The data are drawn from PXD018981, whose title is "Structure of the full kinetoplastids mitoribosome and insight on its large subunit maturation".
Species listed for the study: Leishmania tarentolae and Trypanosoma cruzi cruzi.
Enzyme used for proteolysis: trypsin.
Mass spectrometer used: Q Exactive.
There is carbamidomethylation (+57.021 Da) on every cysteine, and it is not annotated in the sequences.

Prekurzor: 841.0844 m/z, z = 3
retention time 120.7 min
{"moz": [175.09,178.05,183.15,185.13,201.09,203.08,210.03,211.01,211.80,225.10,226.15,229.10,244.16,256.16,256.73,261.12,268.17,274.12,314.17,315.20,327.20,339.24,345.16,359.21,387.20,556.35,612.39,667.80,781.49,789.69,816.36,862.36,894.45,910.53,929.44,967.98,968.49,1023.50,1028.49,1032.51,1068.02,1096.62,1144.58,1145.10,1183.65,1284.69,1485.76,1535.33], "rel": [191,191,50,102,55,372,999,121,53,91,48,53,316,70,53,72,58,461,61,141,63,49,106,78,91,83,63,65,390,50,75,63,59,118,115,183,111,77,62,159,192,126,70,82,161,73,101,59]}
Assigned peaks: 244.16 = y2 +PK; 315.20 = y3 +A; 556.35 = y5 +LQ; 781.49 = y7 +PK; 910.53 = y8 +E; 1096.62 = y9 +W; 1183.65 = y10 +S; 1284.69 = y11 +T; 1485.76 = y13 +SN; 894.45 = y16++ +NST; 967.98 = y17++ +F; 1032.51 = y18++ +E; 1068.02 = y19++ +A; 203.08 = b2 +AM; 274.12 = b3 +A; 387.20 = b4 +L; 226.15 = y2-H2O; 1023.50 = y18-H2O++; 175.09 = a2; 359.21 = a4; 185.13 = int(AL); 201.09 = int(AE); 256.16 = int(ALA); 314.17 = int(LAE)
Potential peptides: {"AMALAEFNSTSNTSWEPKLQAPK": "99%"}
PTMs: none
Chemical formula: C111H173N29O36S
Monoisotopic mass: 2520.2319 Da
Error: -0.2 ppm
Intensity explained: 57%
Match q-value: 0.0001
Observed mass: 2520.231 Da